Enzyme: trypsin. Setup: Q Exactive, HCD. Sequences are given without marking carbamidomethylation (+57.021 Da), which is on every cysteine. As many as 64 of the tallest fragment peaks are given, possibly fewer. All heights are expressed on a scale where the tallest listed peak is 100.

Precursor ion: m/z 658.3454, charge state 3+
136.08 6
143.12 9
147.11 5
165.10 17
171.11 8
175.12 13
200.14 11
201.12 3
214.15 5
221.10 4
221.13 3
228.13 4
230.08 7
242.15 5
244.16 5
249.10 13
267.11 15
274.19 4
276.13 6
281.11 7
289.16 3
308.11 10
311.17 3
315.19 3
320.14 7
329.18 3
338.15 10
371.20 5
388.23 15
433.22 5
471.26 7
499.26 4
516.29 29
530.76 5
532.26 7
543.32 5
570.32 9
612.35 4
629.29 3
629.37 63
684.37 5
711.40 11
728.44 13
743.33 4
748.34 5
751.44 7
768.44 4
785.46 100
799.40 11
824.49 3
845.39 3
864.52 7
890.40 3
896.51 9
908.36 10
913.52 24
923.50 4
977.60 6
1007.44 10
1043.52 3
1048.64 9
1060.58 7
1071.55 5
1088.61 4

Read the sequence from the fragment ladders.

Precursor at m/z 658.3454 and 3+, hence neutral mass 1972.014 Da.

y-ion series, C-terminus onward, starting at 19.018 (water plus a proton):
y1 175.12: +156.10 = R
y2 274.19: +99.07 = V
y3 388.23: +114.04 = N
y4 516.29: +128.06 = Q
y5 629.37: +113.08 = L/I
y6 728.44: +99.07 = V
y7 785.46: +57.02 = G
y8 913.52: +128.06 = Q
y9 1060.58: +147.06 = F
Last y ion to whole peptide (MH+): 912.44 = a gap, not read here

b ladder, read from the N-terminal end, beginning with a proton (1.007):
b2 171.11: +170.10 = a gap consistent with A + V, or G + L/I
b? 471.26: +300.15 = a gap, not read here
b? 570.32: +99.06 = V
b? 684.37: +114.05 = N
b? 799.40: +115.03 = D

Joining the ladders at b 799.40 and y 1060.58: 114.05 = N

These steps get as far as <170.10><300.15>VNDNFQGVLQNVR, leaving the gaps open. Mass does not tell L from I, so L stands for either.

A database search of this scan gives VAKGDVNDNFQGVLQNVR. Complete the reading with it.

VA accounts for the 170.10 gap (calc. 170.106).
KGD accounts for the 300.15 gap (calc. 300.143).
Total: 1972.013 Da calculated, 1972.014 Da from the precursor.

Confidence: 99%
Peak assignments: a(2) 143.12, b(2) 171.11, y(1) 175.12, internal-AK 200.14, internal-LQ-CO 214.15, internal-ND 230.08, internal-LQ 242.15, y(2) 274.19, internal-FQ 276.13, y(5)²⁺ 315.19, y(3)-NH3 371.20, y(3) 388.23, b(5) 471.26, y(4)-NH3 499.26, y(4) 516.29, b(10)²⁺ 530.76, b(6) 570.32, y(5)-NH3 612.35, y(5) 629.37, b(7) 684.37, y(6) 728.44, y(7)-NH3 768.44, y(7) 785.46, b(8) 799.40, y(8) 913.52, y(9) 1060.58
Probably co-isolated: EHALLAYTLGVK [z=2] - y(1) 147.11, b(2) 267.11, b(3) 338.15, y(8) 864.52, y(9) 977.60, y(10) 1048.64